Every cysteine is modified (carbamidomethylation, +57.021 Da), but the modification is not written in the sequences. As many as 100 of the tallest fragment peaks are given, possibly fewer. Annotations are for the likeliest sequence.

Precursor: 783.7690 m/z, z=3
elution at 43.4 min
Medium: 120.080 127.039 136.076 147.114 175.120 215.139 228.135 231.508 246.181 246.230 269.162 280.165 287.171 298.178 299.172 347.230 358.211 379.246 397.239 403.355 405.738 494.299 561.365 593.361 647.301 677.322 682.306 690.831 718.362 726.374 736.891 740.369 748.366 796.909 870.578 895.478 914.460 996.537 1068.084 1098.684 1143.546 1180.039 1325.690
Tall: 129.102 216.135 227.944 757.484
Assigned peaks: 147.11 y1; 246.18 y2; 347.23 y3; 561.37 y5; 757.48 y7; 379.25 y7^2+; 870.58 y8; 1098.68 y10; 996.54 y18^2+; 216.14 b2; 287.17 b3; 358.21 b4; 677.32 b6; 748.37 b7; 690.83 b13^2+; 740.37 b14^2+; 796.91 b15^2+; 129.10 y1-H2O; 269.16 b3-H2O; 682.31 b13-NH3^2+; 215.14 TI internal; 280.17 PVT-H2O internal; 298.18 PVT internal; 120.08 imm. F
Sequence: SKAAW[Trp->Kynurenin]EAGKFGNEVIPVTITVK (good, 85%)
Molecular formula: C107H173N27O32
Calculated monoisotopic mass: 2348.2740 Da
Precursor error: +4.8 ppm
Intensity explained: 61%
Order taken from the database: S1-K2, W5-E6, G8-N12, P16-V17, T18-I19

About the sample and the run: Species in the dataset: Mus musculus and Heterocephalus glaber. Conditions of this sample: extract: in-gel tryptic digest. Cleaved with trypsin. Instrument used: Orbitrap Exploris 480. Fragmentation used: HCD.